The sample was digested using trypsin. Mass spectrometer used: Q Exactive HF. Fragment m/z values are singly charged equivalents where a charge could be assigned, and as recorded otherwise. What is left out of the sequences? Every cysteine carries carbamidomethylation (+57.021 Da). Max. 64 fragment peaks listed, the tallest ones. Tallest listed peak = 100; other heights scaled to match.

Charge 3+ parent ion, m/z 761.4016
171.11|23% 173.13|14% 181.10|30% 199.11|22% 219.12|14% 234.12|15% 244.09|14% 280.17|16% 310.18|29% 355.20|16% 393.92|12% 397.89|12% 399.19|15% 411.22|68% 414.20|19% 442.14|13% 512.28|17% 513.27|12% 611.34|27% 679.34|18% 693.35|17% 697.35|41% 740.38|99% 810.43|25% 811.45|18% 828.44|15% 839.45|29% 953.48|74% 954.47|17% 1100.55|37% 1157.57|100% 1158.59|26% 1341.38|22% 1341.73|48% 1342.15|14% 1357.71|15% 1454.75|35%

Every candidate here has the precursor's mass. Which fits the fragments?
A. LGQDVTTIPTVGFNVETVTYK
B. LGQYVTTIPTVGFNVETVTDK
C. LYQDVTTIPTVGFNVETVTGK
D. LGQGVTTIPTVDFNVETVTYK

Which one? A, LGQDVTTIPTVGFNVETVTYK. The b and y ion matches total 15 for A, 1 for B, 0 for C and 8 for D.

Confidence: 0.99
Annotation:
310.18: y2
411.22: y3
611.34: y5
740.38: y6
839.45: y7
953.48: y8
1100.55: y9
1157.57: y10
1357.71: y12
679.34: y12++
1454.75: y13
171.11: b2
414.20: b4
513.27: b5
828.44: b8
697.35: b7-H2O
810.43: b8-H2O
181.10: internal-PT-H2O
199.11: internal-PT
244.09: internal-QD
355.20: internal-PTVG